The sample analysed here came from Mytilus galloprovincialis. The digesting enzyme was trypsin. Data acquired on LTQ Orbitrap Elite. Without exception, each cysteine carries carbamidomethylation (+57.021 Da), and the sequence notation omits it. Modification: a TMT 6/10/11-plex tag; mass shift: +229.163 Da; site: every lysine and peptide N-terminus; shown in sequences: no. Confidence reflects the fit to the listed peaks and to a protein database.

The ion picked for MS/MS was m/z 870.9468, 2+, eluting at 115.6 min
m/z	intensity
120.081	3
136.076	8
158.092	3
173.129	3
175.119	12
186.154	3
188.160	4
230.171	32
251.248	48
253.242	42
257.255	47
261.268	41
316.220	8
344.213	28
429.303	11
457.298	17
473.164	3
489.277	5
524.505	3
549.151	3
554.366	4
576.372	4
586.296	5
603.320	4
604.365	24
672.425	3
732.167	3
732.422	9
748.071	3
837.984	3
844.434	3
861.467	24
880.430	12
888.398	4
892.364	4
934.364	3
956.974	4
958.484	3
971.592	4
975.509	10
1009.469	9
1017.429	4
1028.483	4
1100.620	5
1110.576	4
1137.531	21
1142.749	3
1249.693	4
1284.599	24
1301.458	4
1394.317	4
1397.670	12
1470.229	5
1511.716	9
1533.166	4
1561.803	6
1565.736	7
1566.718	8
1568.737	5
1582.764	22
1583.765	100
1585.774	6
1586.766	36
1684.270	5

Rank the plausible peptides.
NLFQENYNNSIR
Match confidence: confident

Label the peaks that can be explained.
imm F = 120.081, imm Y = 136.076, y1-NH3 = 158.092, y1 = 175.119, tag ion = 230.171, a1 = 316.220, b1 = 344.213, a2 = 429.303, b2 = 457.298, y4 = 489.277, a3 = 576.372, y5-NH3 = 586.296, y5 = 603.320, b3 = 604.365, b4 = 732.422, b5-NH3 = 844.434, b5 = 861.467, y7 = 880.430, b6-NH3 = 958.484, b6 = 975.509, y8 = 1009.469, y9 = 1137.531, y10 = 1284.599, y11 = 1397.670

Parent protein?
E1 ubiquitin-activating enzyme (MGAL_10B049942, A0A8B6GA17), residues 701 to 712.

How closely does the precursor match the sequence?
The mass error is -0.2 ppm, as the calculated m/z is 870.9470.

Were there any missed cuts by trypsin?
Zero missed sites.

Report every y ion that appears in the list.
y1, y4, y5, y7, y8, y9, y10 and y11.